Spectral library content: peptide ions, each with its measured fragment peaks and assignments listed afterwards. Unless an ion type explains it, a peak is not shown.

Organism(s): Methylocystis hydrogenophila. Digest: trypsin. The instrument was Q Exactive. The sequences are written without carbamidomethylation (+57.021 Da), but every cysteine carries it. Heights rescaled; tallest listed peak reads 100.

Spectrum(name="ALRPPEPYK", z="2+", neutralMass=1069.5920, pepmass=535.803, mz=[84.045, 84.081, 86.097, 112.087, 129.102, 130.086, 136.076, 147.113, 157.133, 185.129, 233.129, 261.123, 310.176, 332.692, 341.229, 381.219, 407.229, 636.384, 664.377, 730.376, 761.431, 896.498, 924.494], height=[7, 28, 26, 5, 40, 33, 13, 59, 14, 7, 18, 11, 14, 9, 26, 17, 43, 17, 100, 16, 5, 20, 26], ion=["immonium E-H2O", "immonium K-NH3", "immonium L/I", "immonium R-NH3", "y1-H2O", "y1-NH3", "immonium Y", "y1", "a2", "b2", "int. PY-CO", "int. PY", "y2", "b6++", "b3", "b7++", "y3", "a6", "b6", "y6", "b7", "a8", "b8"])
Probability: 0.99

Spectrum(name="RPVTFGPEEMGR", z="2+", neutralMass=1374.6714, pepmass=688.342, mz=[102.055, 112.087, 157.108, 158.092, 175.119, 215.114, 363.180, 492.225, 679.336, 679.832, 884.459, 922.410, 1013.501, 1023.462, 1144.546, 1219.578], height=[5, 10, 27, 7, 18, 8, 22, 9, 47, 100, 12, 5, 17, 6, 5, 29], ion=["immonium E", "immonium R-NH3", "y1-H2O", "y1-NH3", "y1", "y2-NH3", "y3", "y4", "precursor-H2O++", "precursor-NH3++", "b8", "y8", "b9", "y9", "b10", "y11"])
Probability: 0.99